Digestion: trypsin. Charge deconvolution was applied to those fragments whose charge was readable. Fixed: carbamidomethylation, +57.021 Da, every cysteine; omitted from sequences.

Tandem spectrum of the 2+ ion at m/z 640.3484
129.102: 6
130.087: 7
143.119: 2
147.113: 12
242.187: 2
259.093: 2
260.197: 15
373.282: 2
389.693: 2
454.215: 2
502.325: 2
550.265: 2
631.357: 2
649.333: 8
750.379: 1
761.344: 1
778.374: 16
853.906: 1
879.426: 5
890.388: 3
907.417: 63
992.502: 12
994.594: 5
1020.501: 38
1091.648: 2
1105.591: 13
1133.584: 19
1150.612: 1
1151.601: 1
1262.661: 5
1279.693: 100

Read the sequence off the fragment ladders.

Neutral precursor mass: 1278.682 Da, from m/z 640.3484 at charge 2+.

y series from the C-terminal end, starting value H2O + H+ (19.018):
y1 147.113: +128.095 = K
y2 260.197: +113.084 = L/I
y3 373.282: +113.085 = L/I
y4 502.325: +129.043 = E
Beyond the last y ion, up to the whole peptide (MH+): 777.36 = a gap of unknown composition

b ions: N-terminus first, starting mass one proton (1.007):
b? 550.265: +549.258 = a gap of unknown composition
b? 649.333: +99.068 = V
b? 778.374: +129.041 = E
b? 907.417: +129.043 = E
b? 1020.501: +113.084 = L/I
b? 1133.584: +113.083 = L/I
Subtract the last b ion from the whole peptide (MH+, less water): 128.09 = K

Result: [gap 549.258]VEELLK, incomplete where a mass is shown. Each L may be isoleucine.

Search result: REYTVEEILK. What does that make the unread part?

REYT weighs 549.255, for the gap of 549.258.
Calculated mass 1278.682 Da; observed 1278.682 Da.

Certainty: 99%
Peak labels: 129.102 -> y1-H2O; 130.087 -> y1-NH3; 147.113 -> y1; 242.187 -> y2-H2O; 259.093 -> internal-EE; 260.197 -> y2; 373.282 -> y3; 389.693 -> b6²⁺; 454.215 -> b7²⁺; 502.325 -> y4; 550.265 -> b4; 649.333 -> b5; 750.379 -> a6; 761.344 -> b6-NH3; 778.374 -> b6; 879.426 -> a7; 890.388 -> b7-NH3; 907.417 -> b7; 992.502 -> a8; 1020.501 -> b8; 1105.591 -> a9; 1133.584 -> b9; 1279.693 -> precursor